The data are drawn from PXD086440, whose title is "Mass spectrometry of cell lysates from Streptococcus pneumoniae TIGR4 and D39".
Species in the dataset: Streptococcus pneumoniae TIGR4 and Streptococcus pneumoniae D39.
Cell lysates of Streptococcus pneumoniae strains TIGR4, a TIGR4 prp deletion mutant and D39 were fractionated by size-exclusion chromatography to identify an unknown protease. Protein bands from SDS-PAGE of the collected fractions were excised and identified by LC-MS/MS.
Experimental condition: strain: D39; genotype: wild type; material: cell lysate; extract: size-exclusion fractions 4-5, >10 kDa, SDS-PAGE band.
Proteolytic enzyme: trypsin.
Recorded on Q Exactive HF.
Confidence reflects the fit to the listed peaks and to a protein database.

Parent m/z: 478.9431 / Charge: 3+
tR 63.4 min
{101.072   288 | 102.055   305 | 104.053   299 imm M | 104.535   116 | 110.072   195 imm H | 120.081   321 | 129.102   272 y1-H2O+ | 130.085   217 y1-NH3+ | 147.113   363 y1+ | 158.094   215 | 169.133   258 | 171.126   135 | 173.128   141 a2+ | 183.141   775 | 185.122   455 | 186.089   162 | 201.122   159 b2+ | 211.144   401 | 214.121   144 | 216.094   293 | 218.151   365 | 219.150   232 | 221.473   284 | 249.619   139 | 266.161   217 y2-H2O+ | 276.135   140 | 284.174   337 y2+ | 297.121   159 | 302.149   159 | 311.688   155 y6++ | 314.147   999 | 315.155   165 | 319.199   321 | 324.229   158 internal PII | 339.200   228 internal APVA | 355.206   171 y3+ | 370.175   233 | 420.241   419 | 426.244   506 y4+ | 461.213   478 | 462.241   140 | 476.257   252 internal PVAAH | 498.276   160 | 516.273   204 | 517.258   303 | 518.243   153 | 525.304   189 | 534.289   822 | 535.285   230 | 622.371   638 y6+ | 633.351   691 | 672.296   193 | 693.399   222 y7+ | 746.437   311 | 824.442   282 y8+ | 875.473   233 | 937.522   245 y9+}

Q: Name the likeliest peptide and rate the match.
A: LSSPIIMAPVAAHK
Confidence: very high, 99%
Apparently also in the isolation window: NAQFVELVNTTAK, charge 3, m/z 478.92; its peaks: 186.089: b2+ | 218.151: y2+ | 314.147: b3+ | 319.199: y3+ | 420.241: y4+ | 461.213: b4+ | 534.289: y5+ | 633.351: y6+ | 746.437: y7+